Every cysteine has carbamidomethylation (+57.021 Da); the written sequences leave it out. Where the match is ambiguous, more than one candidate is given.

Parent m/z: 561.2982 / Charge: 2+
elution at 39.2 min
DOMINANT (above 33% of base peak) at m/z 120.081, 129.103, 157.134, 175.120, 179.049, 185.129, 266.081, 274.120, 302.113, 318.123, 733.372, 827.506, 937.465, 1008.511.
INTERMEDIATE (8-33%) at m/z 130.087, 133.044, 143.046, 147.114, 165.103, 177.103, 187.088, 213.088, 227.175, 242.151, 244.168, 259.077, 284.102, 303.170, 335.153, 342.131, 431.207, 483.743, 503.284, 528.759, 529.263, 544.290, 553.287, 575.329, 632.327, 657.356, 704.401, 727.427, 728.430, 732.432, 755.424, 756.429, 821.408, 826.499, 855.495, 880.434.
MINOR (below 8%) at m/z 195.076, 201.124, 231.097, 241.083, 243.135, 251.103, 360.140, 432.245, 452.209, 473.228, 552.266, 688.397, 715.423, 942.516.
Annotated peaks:
mz,ion
120.081,immonium F
129.103,y1-H2O
130.087,y1-NH3
147.114,y1
157.134,a2
185.129,b2
242.151,b3
243.135,y5-H2O 2+
432.245,y4
503.284,y5
632.327,y6
733.372,y7
880.434,y8
937.465,y9
1008.511,y10
Best candidate: LAGFTEAEGVK - 0.99
Modifications: none; Formula: C50H80N12O17; Calculated monoisotopic mass: 1120.5764 Da; Precursor mass error: +4.8 ppm; Matched intensity: 42%; Bond coverage: 8 of 10; Source protein: HD domain protein (BruAb1_0683, Q57E76); Neutral mass: 1120.582 Da

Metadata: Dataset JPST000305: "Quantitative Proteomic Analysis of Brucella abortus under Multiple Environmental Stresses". organism=Brucella abortus. Sample conditions: strain: 104-M; material: cells. Digest: trypsin. Instrument | Q Exactive.